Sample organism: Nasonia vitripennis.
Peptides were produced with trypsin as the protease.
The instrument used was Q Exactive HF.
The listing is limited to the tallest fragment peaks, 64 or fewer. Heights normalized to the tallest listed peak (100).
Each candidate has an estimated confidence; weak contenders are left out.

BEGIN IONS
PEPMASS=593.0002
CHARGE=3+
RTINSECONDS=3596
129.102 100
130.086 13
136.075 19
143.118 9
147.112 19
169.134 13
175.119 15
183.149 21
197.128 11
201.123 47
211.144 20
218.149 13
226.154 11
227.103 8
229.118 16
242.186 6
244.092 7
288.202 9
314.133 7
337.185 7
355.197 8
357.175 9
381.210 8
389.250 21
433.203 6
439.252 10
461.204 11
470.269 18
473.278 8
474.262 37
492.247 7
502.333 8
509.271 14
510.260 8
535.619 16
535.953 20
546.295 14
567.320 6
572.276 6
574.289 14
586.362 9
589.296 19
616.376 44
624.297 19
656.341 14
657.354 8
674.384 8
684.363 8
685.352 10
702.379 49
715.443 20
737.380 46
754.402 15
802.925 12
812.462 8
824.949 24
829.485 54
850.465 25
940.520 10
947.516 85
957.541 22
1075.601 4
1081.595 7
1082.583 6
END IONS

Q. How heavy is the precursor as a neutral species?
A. 1775.979 Da, where the mass equals 3 times (m/z − 1.00728).

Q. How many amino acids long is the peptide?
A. 15 amino acid residues.

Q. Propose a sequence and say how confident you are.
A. KPESFLKPLIDQYAK (99%)

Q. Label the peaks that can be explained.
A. y1 = 147.112, y2 = 218.149, y3 = 381.210, y4 = 509.271, y5 = 624.297, y6 = 737.380, y7 = 850.465, y8 = 947.516, y8^2 = 474.262, y9 = 1075.601, y14^2 = 824.949, b2 = 226.154, b3 = 355.197, b5 = 589.296, b6 = 702.379, y1-H2O = 129.102, y1-NH3 = 130.086, y2-NH3 = 201.123, y4-NH3 = 492.247, b3-H2O = 337.185, b6-H2O = 684.363, b6-NH3 = 685.352, b7-H2O = 812.462, a6 = 674.384, int. PL-CO = 183.149, int. PL = 211.144, int. PE = 227.103, int. LK = 242.186, int. DQ = 244.092, int. PES = 314.133, int. PLID = 439.252, int. PESF = 461.204, int. PESFL = 574.289, Imm-Y = 136.075
Another precursor seems to contribute: DLQNVNITLR, 2+, precursor 593.33. Ions: y1 = 175.119, b2 = 229.118, y2 = 288.202, b3 = 357.175, y3 = 389.250, y4 = 502.333, y5 = 616.376, y6 = 715.443, y7 = 829.485, y8 = 957.541